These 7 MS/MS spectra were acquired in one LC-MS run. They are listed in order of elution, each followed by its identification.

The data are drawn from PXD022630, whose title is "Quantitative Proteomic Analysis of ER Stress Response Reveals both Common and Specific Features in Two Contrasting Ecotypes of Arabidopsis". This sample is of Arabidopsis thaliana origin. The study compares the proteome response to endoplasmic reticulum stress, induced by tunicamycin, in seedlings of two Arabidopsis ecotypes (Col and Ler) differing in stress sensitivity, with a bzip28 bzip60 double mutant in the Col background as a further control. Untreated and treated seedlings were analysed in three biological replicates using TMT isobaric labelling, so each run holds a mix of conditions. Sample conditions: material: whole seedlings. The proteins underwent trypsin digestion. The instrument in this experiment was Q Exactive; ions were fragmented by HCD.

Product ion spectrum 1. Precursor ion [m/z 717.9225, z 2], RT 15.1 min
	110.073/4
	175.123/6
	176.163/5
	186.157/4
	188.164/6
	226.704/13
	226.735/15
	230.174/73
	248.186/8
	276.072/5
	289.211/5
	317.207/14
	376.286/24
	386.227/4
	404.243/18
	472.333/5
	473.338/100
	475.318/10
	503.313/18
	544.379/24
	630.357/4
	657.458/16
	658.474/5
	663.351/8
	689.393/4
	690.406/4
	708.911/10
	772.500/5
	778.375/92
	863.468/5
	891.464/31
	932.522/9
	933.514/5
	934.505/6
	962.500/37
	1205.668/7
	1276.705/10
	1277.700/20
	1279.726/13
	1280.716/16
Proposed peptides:
#1 [TMT6plex]-SSVC[Carbamidomethyl]DIAPK[TMT6plex]	near certain, 99%
What each peak is: y1 = 376.29; y2 = 473.34; y3 = 544.38; y4 = 657.46; y5 = 772.50; y6 = 932.52; b1 = 317.21; b2 = 404.24; b3 = 503.31; b4 = 663.35; b5 = 778.38; b6 = 891.46; b7 = 962.50; b2-H2O = 386.23; a1 = 289.21; a3 = 475.32; a6 = 863.47; a7 = 934.51; precursor-H2O++ = 708.91; internal C[Carbamidomethyl]D = 276.07; intact tag = 230.17; y6 isotope = 933.51

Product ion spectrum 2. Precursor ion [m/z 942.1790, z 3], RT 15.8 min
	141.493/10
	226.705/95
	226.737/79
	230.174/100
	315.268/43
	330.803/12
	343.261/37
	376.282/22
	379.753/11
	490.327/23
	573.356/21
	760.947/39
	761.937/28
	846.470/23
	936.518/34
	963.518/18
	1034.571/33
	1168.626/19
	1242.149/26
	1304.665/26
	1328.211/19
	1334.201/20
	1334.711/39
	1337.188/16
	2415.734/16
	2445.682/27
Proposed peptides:
#1 [TMT6plex]-ITEGESITEDK[TMT6plex]EANSSNAGGK[TMT6plex]	very likely, 90%
What each peak is: y1 = 376.28; y3 = 490.33; y8 = 963.52; y9 = 1034.57; y11++ = 760.95; b1 = 343.26; b3 = 573.36; b6 = 846.47; b10 = 1304.67; a1 = 315.27; precursor-NH3+++ = 936.52; intact tag = 230.17

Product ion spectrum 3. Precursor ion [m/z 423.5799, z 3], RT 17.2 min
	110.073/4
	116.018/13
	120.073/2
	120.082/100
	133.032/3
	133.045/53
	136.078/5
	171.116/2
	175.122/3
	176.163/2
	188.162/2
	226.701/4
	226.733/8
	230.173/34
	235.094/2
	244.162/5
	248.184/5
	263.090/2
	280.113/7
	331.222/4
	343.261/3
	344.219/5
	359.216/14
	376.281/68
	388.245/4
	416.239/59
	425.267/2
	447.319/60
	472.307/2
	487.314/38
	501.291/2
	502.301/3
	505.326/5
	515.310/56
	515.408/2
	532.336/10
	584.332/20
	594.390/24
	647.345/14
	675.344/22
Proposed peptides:
#1 [TMT6plex]-EGVC[Carbamidomethyl]FAK[TMT6plex]	near certain, 99%
What each peak is: y1 = 376.28; y2 = 447.32; y3 = 594.39; b1 = 359.22; b2 = 416.24; b3 = 515.31; b4 = 675.34; a1 = 331.22; a2 = 388.25; a3 = 487.31; a4 = 647.35; imm. F = 120.08; imm. C(cam) = 133.05; intact tag = 230.17

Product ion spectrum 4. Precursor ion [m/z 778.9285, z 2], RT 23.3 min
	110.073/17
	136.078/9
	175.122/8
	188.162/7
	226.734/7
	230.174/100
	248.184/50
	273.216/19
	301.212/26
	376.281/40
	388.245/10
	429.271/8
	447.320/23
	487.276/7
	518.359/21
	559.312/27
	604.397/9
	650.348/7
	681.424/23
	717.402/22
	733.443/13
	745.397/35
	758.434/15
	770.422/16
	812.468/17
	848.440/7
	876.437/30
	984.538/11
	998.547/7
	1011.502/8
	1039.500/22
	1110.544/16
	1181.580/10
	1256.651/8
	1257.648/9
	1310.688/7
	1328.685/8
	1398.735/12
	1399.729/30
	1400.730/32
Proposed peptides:
#1 [TMT6plex]-ASGNWMYAAK[TMT6plex]	near certain, 99%
What each peak is: y1 = 376.28; y2 = 447.32; y3 = 518.36; y4 = 681.42; y5 = 812.47; y6 = 998.55; y9 = 1256.65; b1 = 301.21; b2 = 388.25; b4 = 559.31; b5 = 745.40; b6 = 876.44; b7 = 1039.50; b8 = 1110.54; b9 = 1181.58; a1 = 273.22; a5 = 717.40; a6 = 848.44; a7 = 1011.50; precursor-NH3++ = 770.42; imm. Y = 136.08; intact tag = 230.17; y9 isotope = 1257.65

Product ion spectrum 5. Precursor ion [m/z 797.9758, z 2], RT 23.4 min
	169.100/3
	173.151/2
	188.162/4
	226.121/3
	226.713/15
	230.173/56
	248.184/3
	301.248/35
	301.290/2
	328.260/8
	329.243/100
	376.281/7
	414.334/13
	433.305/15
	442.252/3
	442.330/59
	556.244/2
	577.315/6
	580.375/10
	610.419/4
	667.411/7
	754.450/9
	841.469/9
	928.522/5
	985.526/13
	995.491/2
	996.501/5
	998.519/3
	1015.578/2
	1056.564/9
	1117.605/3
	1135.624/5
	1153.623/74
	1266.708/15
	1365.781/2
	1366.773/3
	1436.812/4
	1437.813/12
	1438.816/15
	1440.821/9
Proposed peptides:
#1 [TMT6plex]-VIPAGSSSSFGK[TMT6plex]	near certain, 99%
What each peak is: y1 = 376.28; y2 = 433.31; y3 = 580.38; y4 = 667.41; y6 = 841.47; y8 = 985.53; y9 = 1056.56; y10 = 1153.62; y10++ = 577.32; y11 = 1266.71; b1 = 329.24; b2 = 442.33; b4 = 610.42; b9 = 1015.58; y10-H2O = 1135.62; a1 = 301.25; a2 = 414.33; internal PA = 169.10; internal PAG = 226.12; intact tag = 230.17

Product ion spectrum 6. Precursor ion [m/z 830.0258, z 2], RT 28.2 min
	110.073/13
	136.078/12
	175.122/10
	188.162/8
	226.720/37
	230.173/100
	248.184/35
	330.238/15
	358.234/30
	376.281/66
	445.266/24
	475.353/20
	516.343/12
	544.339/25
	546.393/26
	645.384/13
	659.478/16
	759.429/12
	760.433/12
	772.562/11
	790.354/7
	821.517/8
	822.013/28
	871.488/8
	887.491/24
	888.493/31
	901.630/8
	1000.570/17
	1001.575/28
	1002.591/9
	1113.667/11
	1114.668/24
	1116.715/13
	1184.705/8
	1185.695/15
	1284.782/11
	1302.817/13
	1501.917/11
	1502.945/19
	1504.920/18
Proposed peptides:
#1 [TMT6plex]-QSVTNQLLAVK[TMT6plex]	near certain, 99%
What each peak is: y1 = 376.28; y2 = 475.35; y3 = 546.39; y4 = 659.48; y5 = 772.56; b1 = 358.23; b2 = 445.27; b3 = 544.34; b4 = 645.38; b5 = 759.43; b6 = 887.49; b7 = 1000.57; b8 = 1113.67; b9 = 1184.71; y10-NH3 = 1284.78; a1 = 330.24; a3 = 516.34; precursor-NH3++ = 821.52; intact tag = 230.17

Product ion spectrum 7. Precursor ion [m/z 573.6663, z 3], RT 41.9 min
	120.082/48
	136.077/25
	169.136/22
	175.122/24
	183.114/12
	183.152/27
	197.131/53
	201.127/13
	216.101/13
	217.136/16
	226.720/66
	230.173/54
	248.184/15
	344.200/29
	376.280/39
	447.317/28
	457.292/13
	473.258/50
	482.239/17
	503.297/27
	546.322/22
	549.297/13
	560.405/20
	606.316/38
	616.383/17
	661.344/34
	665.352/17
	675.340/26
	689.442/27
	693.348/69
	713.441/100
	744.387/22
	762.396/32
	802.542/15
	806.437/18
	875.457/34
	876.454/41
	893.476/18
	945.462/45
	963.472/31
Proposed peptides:
#1 [TMT6plex]-DGFGSISLPLTNLR	near certain, 99%
What each peak is: y1 = 175.12; y4 = 503.30; y5 = 616.38; y6 = 713.44; y8++ = 457.29; b3 = 549.30; b4 = 606.32; b5 = 693.35; b6 = 806.44; b7 = 893.48; b5-H2O = 675.34; b7-H2O = 875.46; a5 = 665.35; imm. F = 120.08; intact tag = 230.17